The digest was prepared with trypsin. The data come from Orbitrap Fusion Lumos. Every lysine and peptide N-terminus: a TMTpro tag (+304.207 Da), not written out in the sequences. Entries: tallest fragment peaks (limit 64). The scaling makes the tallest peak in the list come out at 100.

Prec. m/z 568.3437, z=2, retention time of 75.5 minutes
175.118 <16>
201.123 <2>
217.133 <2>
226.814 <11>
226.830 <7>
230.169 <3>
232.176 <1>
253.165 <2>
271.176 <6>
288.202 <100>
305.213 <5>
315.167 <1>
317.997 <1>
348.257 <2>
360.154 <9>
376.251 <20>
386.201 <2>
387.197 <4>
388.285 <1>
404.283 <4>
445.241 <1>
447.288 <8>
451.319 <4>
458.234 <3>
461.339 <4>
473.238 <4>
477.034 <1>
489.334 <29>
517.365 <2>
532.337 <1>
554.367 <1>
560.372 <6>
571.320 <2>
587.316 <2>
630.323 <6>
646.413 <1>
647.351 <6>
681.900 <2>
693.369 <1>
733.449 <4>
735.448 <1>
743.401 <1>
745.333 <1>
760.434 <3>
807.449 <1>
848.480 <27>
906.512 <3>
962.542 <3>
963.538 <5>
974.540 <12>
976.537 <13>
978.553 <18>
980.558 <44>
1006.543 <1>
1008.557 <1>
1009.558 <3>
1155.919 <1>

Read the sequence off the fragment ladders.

The uncharged mass of the precursor at m/z 568.3437 (2+) is 1134.673 Da.

y ladder as read from the C-terminus, with water plus a proton (19.018) as the base:
y1 175.118: +156.100 = R
y2 288.202: +113.084 = L/I
y 647.351: +359.149 = a stretch of undetermined residues
y 760.434: +113.083 = L/I
Mass difference, last y ion to MH+: 375.25 = A with the terminal +304.21

From a start of one proton (1.007), the b ions read from the N-terminal end:
b1 376.251: +375.244 = A with the terminal +304.21
b2 489.334: +113.083 = L/I
b4 733.449: +244.115 = maybe F + P, or L/I + M; order not shown
b5 848.480: +115.031 = D
Interval from the last b ion to the full peptide (MH+ less H2O): 269.19 = maybe L/I + R; order not shown

These singly charged ions give only part of the sequence: AL(244.115 Da)DLR. Mass does not tell L from I, so L stands for either.

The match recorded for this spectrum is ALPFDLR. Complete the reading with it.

244.115: PF, 244.121 by calculation
The peptide's calculated mass is 1134.672 Da.

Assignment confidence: 0.90
Peak annotations: 175.118 = y1, 271.176 = y2-NH3, 288.202 = y2, 305.213 = whole tag, 348.257 = a1, 360.154 = int PFD, 376.251 = b1, 386.201 = y3-NH3, 461.339 = a2, 473.238 = int LPFD, 489.334 = b2, 630.323 = y5-NH3, 647.351 = y5, 733.449 = b4, 743.401 = y6-NH3, 760.434 = y6, 848.480 = b5